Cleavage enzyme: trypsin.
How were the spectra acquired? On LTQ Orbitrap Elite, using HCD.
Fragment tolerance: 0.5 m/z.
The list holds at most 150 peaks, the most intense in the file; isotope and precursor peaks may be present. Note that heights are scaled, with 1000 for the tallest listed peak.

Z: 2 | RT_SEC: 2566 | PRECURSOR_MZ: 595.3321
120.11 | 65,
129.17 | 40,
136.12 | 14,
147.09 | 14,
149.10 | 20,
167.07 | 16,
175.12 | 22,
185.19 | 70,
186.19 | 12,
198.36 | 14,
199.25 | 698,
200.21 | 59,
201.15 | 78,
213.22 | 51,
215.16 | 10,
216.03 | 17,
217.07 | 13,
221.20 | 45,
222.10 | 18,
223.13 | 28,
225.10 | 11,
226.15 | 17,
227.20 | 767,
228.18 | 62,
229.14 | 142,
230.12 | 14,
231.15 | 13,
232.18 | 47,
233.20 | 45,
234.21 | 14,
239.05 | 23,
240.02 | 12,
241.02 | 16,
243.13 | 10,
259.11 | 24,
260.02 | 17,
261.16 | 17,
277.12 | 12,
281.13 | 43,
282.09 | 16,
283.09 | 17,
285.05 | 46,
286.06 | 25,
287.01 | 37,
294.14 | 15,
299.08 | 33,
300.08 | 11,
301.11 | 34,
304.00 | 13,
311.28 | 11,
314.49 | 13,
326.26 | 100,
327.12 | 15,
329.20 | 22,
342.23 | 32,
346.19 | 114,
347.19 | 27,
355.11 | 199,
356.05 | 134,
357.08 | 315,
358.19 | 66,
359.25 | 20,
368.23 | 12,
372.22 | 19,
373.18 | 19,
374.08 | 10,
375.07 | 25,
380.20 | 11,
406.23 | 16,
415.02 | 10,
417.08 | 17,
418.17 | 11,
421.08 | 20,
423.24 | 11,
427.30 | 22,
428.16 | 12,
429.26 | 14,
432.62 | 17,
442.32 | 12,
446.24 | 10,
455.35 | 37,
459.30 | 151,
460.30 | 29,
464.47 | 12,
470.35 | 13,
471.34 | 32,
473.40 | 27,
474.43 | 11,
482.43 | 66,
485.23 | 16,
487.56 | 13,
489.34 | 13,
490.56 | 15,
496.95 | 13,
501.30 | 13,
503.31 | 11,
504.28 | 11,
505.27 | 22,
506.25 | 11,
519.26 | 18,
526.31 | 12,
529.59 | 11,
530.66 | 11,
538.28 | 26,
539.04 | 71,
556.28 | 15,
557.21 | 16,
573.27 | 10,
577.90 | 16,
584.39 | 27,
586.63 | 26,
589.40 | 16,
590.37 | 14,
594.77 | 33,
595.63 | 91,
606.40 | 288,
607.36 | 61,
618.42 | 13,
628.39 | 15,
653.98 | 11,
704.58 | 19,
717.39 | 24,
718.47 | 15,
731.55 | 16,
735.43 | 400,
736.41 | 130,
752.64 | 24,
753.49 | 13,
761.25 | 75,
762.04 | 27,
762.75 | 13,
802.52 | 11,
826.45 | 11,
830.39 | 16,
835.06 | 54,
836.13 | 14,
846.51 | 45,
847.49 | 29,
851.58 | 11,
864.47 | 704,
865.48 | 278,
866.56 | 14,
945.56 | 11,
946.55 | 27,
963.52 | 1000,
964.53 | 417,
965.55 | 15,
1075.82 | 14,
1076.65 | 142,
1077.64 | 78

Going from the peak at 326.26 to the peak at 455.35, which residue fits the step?
Subtraction gives 129.09, which matches the residue mass of glutamate (E) (129.04).

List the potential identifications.
ILVEEFINGR (99%)

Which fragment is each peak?
175.12 -> y1, 232.18 -> y2, 346.19 -> y3, 459.30 -> y4, 606.40 -> y5, 735.43 -> y6, 864.47 -> y7, 963.52 -> y8, 482.43 -> y8 2+, 1076.65 -> y9, 227.20 -> b2, 326.26 -> b3, 455.35 -> b4, 584.39 -> b5, 329.20 -> y3-NH3, 717.39 -> y6-H2O, 846.51 -> y7-H2O, 946.55 -> y8-NH3, 199.25 -> a2, 427.30 -> a4, 120.11 -> F immonium, 460.30 -> y4 isotope, 607.36 -> y5 isotope, 736.41 -> y6 isotope, 865.48 -> y7 isotope, 964.53 -> y8 isotope, 1077.64 -> y9 isotope